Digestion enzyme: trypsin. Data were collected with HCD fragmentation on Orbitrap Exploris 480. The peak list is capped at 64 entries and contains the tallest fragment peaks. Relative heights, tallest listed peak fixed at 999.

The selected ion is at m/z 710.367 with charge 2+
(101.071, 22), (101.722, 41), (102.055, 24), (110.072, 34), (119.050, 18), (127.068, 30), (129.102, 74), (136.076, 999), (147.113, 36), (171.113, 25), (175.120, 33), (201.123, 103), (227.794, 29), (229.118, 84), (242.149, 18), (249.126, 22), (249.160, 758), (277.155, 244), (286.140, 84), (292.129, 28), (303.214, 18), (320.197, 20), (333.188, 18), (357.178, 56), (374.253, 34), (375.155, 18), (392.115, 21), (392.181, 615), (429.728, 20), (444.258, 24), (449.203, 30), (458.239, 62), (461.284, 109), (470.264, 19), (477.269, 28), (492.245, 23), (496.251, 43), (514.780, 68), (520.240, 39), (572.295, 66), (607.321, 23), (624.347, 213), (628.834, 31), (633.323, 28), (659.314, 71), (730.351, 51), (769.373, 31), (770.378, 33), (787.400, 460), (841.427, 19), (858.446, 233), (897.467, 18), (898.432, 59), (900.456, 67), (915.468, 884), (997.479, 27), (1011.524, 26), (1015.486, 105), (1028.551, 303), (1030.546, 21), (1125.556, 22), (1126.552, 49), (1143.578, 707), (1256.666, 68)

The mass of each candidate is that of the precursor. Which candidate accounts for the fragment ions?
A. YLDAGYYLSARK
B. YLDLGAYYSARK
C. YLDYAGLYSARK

Selected: B, YLDLGAYYSARK.

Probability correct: 99%
Fragment matches:
y1 +K	147.113
y2 +R	303.214
y3 +A	374.253
y4 +S	461.284
y5 +Y	624.347
y7 +AY	858.446
y7²⁺	429.728
y8 +G	915.468
y8²⁺	458.239
y9 +L	1028.551
y9²⁺	514.780
y10 +D	1143.578
y10²⁺	572.295
y11 +L	1256.666
y11²⁺	628.834
b2 +YL	277.155
b3 +D	392.181
b6 +LGA	633.323
y1-H2O	129.102
y4-NH3	444.258
y5-NH3	607.321
y6-NH3	770.378
y7-NH3	841.427
y8-H2O	897.467
y8-NH3	898.432
y9-NH3	1011.524
y10-H2O	1125.556
y10-NH3	1126.552
a2	249.160
int(LG)	171.113
int(LD-CO)	201.123
int(LD)	229.118
int(LGA)	242.149
int(DLG)	286.140
int(GAY)	292.129
int(DLGA)	357.178
immonium Y	136.076